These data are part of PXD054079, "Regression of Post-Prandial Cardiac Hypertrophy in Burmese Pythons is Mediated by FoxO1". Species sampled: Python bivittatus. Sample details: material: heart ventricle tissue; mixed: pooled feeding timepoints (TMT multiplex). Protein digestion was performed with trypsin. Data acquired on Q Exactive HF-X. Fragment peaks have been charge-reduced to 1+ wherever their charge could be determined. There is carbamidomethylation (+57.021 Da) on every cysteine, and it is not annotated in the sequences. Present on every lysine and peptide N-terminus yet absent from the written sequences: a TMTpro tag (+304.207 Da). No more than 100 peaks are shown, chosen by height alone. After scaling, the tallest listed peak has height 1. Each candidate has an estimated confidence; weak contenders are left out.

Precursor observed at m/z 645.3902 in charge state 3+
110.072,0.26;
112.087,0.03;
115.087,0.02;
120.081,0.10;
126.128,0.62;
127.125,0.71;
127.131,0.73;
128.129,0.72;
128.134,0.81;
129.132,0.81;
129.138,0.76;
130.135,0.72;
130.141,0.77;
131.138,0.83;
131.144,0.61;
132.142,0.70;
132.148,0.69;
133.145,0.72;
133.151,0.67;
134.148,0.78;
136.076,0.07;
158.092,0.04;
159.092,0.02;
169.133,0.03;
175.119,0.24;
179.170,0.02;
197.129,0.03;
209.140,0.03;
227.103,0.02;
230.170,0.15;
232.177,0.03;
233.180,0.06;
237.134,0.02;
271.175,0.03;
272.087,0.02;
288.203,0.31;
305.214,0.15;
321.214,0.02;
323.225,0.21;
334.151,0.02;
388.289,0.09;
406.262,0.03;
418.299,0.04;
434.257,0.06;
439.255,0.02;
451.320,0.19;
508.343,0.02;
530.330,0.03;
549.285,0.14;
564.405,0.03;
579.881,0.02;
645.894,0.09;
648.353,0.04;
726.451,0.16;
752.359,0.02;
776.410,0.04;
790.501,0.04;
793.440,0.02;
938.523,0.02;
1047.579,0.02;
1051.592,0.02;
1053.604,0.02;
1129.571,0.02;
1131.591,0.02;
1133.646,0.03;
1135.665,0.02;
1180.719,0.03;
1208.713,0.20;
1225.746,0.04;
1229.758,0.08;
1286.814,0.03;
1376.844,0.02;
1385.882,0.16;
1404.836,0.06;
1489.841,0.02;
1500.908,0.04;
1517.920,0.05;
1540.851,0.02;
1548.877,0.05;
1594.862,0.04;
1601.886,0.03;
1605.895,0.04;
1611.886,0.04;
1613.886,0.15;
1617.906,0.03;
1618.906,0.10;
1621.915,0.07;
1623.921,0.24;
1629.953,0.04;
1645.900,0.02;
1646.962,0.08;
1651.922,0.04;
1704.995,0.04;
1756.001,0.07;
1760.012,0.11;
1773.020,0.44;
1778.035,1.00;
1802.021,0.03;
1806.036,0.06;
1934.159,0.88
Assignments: 175.119 [y1 +R], 288.203 [y2 +L], 530.330 [y4 +LE], 726.451 [y6 +PV], 579.881 [y7++ +K], 1286.814 [y8 +Q], 1385.882 [y9 +V], 1500.908 [y10 +D], 434.257 [b1 +E], 549.285 [b2 +D], 648.353 [b3 +V], 776.410 [b4 +Q], 1208.713 [b5 +K], 1404.836 [b7 +PV], 1517.920 [b8 +L], 1646.962 [b9 +E], 158.092 [y1-NH3], 271.175 [y2-NH3], 406.262 [a1], 1180.719 [a5], 1376.844 [a7], 1934.159 [precursor], 439.255 [PVLE internal], 112.087 [Imm-R-NH3], 305.214 [intact tag], 126.128 [tag reporter], 127.125 [tag reporter], 127.131 [tag reporter], 128.129 [tag reporter], 128.134 [tag reporter], 129.132 [tag reporter], 129.138 [tag reporter], 130.135 [tag reporter], 130.141 [tag reporter], 131.138 [tag reporter], 131.144 [tag reporter], 132.142 [tag reporter], 132.148 [tag reporter], 133.145 [tag reporter], 133.151 [tag reporter], 134.148 [tag reporter]
Ranking:
  EDVQKPVLELR: 0.99
Mods: only the fixed ones
Calculated mass: 1933.1494 Da
Precursor error: -0.3 ppm
Intensity explained: 76%
Backbone bonds with an ion: 9 of 10
Precursor neutral mass: 1933.149 Da
Residues whose order the peaks leave open: P6-V7